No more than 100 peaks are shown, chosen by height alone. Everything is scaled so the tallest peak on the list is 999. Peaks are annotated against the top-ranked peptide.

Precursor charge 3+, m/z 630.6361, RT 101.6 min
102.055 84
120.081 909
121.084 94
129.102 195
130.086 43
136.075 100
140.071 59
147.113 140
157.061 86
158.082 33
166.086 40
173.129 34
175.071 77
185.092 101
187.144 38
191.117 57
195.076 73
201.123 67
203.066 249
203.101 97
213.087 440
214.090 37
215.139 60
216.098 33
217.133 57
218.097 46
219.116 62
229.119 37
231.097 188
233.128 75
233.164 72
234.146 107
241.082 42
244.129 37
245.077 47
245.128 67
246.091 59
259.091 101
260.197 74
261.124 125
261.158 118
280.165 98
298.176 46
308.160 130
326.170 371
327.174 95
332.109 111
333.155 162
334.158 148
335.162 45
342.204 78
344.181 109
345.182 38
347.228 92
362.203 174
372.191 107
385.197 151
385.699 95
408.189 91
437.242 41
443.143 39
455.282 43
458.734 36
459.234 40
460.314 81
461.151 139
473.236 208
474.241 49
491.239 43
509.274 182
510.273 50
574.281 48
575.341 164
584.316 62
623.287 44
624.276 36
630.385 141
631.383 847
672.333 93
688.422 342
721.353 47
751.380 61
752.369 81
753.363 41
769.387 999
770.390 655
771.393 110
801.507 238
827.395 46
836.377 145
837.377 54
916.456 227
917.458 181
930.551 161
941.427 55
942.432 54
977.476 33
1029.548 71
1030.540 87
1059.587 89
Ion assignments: [(147.113, "y1"), (473.236, "y4"), (574.281, "y5"), (721.353, "y6"), (836.377, "y7"), (245.128, "b2"), (584.316, "b5"), (827.395, "b7"), (941.427, "b8"), (129.102, "y1-H2O"), (130.086, "y1-NH3"), (244.129, "y2-H2O"), (217.133, "a2"), (102.055, "imm(E)"), (120.081, "imm(F)"), (121.084, "imm(F) M+1"), (474.241, "y4 M+1"), (837.377, "y7 M+1"), (942.432, "b8 M+1")]
Putative peptide: FPPLEDQNIDFTPNDK, probability 99%
Elemental formula: C85H124N20O29
Calculated monoisotopic mass: 1888.8843 Da
Error: +1.1 ppm
Intensity explained: 19%
Cleavages seen: 9 of 15
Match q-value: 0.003
Order not fixed by the main ion series: F1-P2, P3-E5, D6-Q7, P13-D15
Another precursor seems to contribute: ETLFPYFTNK (2+, m/z 630.32): b2 231.097, y2 261.158, b3 344.181, y3 362.203, y4 509.274, y5 672.333, y6 769.387, y7 916.456

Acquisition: Peptides were produced with trypsin as the protease. MS2 fragmentation method: HCD.